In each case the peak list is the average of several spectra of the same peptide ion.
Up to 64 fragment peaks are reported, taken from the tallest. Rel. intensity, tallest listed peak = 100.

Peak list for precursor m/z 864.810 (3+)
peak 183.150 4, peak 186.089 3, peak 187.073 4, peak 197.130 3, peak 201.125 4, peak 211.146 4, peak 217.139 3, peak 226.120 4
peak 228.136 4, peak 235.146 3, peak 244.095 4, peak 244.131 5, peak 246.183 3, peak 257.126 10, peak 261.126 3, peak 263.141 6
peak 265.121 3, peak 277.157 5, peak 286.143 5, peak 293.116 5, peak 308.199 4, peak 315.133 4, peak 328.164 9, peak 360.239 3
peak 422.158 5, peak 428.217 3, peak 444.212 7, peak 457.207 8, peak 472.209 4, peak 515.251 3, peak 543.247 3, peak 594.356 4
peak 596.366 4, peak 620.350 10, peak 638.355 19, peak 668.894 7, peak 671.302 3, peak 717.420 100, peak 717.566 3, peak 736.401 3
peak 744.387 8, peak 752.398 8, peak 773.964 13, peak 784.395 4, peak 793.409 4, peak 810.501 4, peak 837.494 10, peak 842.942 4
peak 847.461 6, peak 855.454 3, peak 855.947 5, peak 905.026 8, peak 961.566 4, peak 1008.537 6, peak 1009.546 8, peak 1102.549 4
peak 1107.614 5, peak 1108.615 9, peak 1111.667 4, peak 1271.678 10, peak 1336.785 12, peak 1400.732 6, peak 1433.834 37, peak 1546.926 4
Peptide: GEDGLAQLYVLPPQSTLTIHVGKR [99%]
Mods: none | Formula: C116H190N32O35 | Theoretical neutral mass: 2591.4071 Da | Matched intensity: 55% | Bonds covered: 12 of 23 | Protein: DNA topoisomerase 4 subunit A (parC, P0AFI2) | Position in protein: 682-705 | Species: Escherichia coli
Peak labels:
  183.150 int LP-CO
  187.073 b(2)
  211.146 int LP
  226.120 int PQ
  235.146 int YV-CO
  263.141 int YV
  277.157 int LY
  286.143 int DGL
  308.199 int LPP
  360.239 y(3)
  444.212 a(5)
  472.209 b(5)
  515.251 a(6)
  543.247 b(6)
  596.366 y(5)
  668.894 y(12)++
  671.302 b(7)
  717.420 y(13)++
  773.964 y(14)++
  784.395 b(8)
  810.501 y(7)
  905.026 y(16)++
  961.566 y(17)++
  1111.667 y(10)
  1336.785 y(12)
  1433.834 y(13)
  1546.926 y(14)

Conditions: Origin (species): Escherichia coli. Fragmented by HCD.